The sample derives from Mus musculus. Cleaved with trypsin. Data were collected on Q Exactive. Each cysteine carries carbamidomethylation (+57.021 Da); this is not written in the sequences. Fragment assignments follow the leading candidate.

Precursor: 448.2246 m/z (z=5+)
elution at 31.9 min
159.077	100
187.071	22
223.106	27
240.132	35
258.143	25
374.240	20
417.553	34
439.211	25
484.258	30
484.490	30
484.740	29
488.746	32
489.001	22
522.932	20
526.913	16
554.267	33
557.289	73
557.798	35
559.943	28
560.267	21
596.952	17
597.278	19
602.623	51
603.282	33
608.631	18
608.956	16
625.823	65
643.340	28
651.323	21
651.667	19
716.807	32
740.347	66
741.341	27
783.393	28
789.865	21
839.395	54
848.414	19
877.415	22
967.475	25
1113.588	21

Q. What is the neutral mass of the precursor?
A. 2236.087 Da [(m/z − 1.00728) × 5].

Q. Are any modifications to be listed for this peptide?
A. No.

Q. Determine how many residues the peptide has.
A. 19 residues in total.

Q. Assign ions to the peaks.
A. 374.240 y3; 643.340 y6; 1113.588 y9; 557.289 y9 2+; 625.823 y10 2+; 417.553 y10 3+; 484.258 y12 3+; 783.393 y13 2+; 608.631 y15 3+; 651.323 y16 3+; 187.071 b2; 839.395 y14-NH3 2+; 967.475 y16-H2O 2+; 159.077 a2; 258.143 a3

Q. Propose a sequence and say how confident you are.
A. DAVKEEDSLHWQRPGDVQK (very strong)

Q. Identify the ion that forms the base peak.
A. The annotation at m/z 159.077 is a2, which stands for the first 2 residues (DA), charge 1+, minus CO.

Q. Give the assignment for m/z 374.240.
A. The m/z 374.240 peak is y3, meaning the last 3 residues (VQK), charge 1+.

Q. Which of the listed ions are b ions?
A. b2.